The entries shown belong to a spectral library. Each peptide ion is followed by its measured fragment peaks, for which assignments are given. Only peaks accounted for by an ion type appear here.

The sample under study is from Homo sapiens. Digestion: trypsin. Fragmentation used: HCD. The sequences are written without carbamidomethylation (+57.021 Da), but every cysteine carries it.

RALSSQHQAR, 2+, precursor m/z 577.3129
mz: 997.523; rel: 24; ion: y9
mz: 979.510; rel: 13; ion: b9
mz: 962.485; rel: 2; ion: b9-NH3
mz: 951.516; rel: 9; ion: a9
mz: 926.485; rel: 12; ion: y8
mz: 909.461; rel: 2; ion: y8-NH3
mz: 908.472; rel: 4; ion: b8
mz: 880.477; rel: 1; ion: a8
mz: 813.396; rel: 8; ion: y7
mz: 780.414; rel: 11; ion: b7
mz: 763.393; rel: 3; ion: b7-NH3
mz: 752.414; rel: 4; ion: a7
mz: 726.363; rel: 4; ion: y6
mz: 643.355; rel: 10; ion: b6
mz: 639.337; rel: 2; ion: y5
mz: 626.324; rel: 2; ion: b6-NH3
mz: 615.356; rel: 2; ion: a6
mz: 568.803; rel: 100; ion: precursor-NH3 2+
mz: 568.309; rel: 16; ion: precursor-H2O 2+
mz: 515.292; rel: 2; ion: b5
mz: 511.276; rel: 4; ion: y4
mz: 499.266; rel: 4; ion: y9 2+
mz: 494.247; rel: 2; ion: y4-NH3
mz: 490.259; rel: 9; ion: b9 2+
mz: 481.743; rel: 2; ion: b9-NH3 2+
mz: 481.252; rel: 1; ion: b9-H2O 2+
mz: 454.740; rel: 15; ion: b8 2+
mz: 446.230; rel: 3; ion: b8-NH3 2+
mz: 445.738; rel: 2; ion: b8-H2O 2+
mz: 407.203; rel: 2; ion: y7 2+
mz: 390.710; rel: 6; ion: b7 2+
mz: 374.217; rel: 3; ion: y3
mz: 357.189; rel: 2; ion: y3-NH3
mz: 246.157; rel: 3; ion: y2
mz: 228.145; rel: 1; ion: b2
mz: 211.119; rel: 3; ion: b2-NH3
mz: 175.119; rel: 20; ion: y1
mz: 157.108; rel: 7; ion: y1-H2O
mz: 112.087; rel: 2; ion: immonium R-NH3
mz: 110.071; rel: 4; ion: immonium H
Conf.: 0.99

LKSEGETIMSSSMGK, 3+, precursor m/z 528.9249
mz: 858.455; rel: 26; ion: b8
mz: 745.374; rel: 39; ion: b7
mz: 727.324; rel: 87; ion: y7
mz: 644.328; rel: 18; ion: b6
mz: 596.274; rel: 100; ion: y6
mz: 509.243; rel: 25; ion: y5
mz: 422.208; rel: 13; ion: y4
mz: 335.177; rel: 14; ion: y3
mz: 322.668; rel: 7; ion: b6 2+
mz: 204.135; rel: 18; ion: y2
mz: 147.114; rel: 9; ion: y1
Conf.: 0.99